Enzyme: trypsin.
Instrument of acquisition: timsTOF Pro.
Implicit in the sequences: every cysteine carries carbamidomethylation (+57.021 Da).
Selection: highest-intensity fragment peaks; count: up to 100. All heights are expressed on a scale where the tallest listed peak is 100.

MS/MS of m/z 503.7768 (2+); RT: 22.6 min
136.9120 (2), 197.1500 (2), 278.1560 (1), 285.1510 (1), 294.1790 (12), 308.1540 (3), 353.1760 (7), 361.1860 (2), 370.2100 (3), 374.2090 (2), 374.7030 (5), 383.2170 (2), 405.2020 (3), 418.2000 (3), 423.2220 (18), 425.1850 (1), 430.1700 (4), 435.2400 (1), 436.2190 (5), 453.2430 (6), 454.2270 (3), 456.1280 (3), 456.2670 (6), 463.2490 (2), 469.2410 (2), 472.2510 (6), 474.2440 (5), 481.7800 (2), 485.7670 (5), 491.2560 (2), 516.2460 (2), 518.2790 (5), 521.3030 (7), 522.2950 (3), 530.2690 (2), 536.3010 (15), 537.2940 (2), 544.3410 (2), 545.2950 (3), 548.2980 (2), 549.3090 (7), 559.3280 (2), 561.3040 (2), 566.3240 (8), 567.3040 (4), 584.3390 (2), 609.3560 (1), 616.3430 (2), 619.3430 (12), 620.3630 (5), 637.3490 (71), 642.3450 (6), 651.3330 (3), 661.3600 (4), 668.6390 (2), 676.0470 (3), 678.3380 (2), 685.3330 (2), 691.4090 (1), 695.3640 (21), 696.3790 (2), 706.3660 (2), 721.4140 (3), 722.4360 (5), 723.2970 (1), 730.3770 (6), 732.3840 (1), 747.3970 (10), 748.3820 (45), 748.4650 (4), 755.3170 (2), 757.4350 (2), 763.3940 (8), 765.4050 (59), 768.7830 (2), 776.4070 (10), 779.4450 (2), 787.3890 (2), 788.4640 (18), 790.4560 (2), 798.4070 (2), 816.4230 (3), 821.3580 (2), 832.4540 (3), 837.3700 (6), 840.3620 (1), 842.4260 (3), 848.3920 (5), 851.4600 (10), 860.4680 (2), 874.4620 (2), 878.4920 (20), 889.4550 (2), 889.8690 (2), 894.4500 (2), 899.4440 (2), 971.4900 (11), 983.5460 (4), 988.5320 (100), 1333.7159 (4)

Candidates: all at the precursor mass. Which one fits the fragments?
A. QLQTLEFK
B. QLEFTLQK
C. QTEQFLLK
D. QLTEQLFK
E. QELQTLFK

A, namely QLQTLEFK. b and y ions matched to peaks: 10 for A, 5 for B, 2 for C, 5 for D and 3 for E.

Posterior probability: 99%
Fragment annotation:
m/z 294.18: y2+ +FK
m/z 423.22: y3+ +E
m/z 536.30: y4+ +L
m/z 637.35: y5+ +T
m/z 765.41: y6+ +Q
m/z 383.22: y6++
m/z 878.49: y7+ +L
m/z 370.21: b3+ +QLQ
m/z 584.34: b5+ +TL
m/z 860.47: b7+ +EF
m/z 619.34: y5-H2O+
m/z 747.40: y6-H2O+
m/z 748.38: y6-NH3+
m/z 374.21: y6-H2O++
m/z 374.70: y6-NH3++
m/z 353.18: b3-NH3+
m/z 453.24: b4-H2O+
m/z 454.23: b4-NH3+
m/z 566.32: b5-H2O+
m/z 567.30: b5-NH3+
m/z 695.36: b6-H2O+
m/z 842.43: b7-H2O+
m/z 832.45: a7+